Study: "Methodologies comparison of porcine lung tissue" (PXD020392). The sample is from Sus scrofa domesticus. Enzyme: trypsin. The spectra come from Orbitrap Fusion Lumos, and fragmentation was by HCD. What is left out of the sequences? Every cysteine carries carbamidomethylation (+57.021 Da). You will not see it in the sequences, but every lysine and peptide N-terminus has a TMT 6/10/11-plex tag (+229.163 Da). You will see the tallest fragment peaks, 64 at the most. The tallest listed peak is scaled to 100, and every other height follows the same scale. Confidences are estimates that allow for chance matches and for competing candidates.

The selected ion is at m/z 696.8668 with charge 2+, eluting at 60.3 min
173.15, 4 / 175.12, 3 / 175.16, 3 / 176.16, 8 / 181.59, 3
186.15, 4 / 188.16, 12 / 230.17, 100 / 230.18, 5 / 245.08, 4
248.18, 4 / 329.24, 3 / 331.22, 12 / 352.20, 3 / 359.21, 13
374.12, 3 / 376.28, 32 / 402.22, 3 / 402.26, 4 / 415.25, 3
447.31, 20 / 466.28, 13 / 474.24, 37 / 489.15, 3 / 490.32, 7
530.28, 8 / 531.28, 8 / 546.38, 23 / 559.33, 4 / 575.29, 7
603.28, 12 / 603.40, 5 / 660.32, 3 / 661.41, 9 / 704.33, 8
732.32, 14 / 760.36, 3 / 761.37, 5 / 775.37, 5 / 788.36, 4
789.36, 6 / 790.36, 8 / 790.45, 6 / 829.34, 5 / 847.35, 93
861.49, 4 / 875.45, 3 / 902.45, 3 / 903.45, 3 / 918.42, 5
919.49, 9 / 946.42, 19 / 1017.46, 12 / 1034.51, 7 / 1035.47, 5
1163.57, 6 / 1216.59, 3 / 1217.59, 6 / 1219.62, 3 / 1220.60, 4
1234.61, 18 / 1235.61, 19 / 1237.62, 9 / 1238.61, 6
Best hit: EDEEDVAK (0.99)
Modified residues: only the fixed ones
Calculated mass: 1391.7186 Da
Intensity explained: 66%
Bonds covered: 7 of 7
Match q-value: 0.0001
Precursor neutral mass: 1391.719 Da
Residues the ladder does not order: none
Annotated peaks: 230.17: intact tag, 245.08: internal-DE, 331.22: a1, 359.21: b1, 374.12: internal-DEE, 376.28: y1, 447.31: y2, 474.24: b2, 489.15: internal-DEED, 546.38: y3, 575.29: a3, 603.28: b3, 661.41: y4, 704.33: a4, 732.32: b4, 790.45: y5, 829.34: b5-H2O, 847.35: b5, 918.42: a6, 919.49: y6, 946.42: b6, 1017.46: b7, 1034.51: y7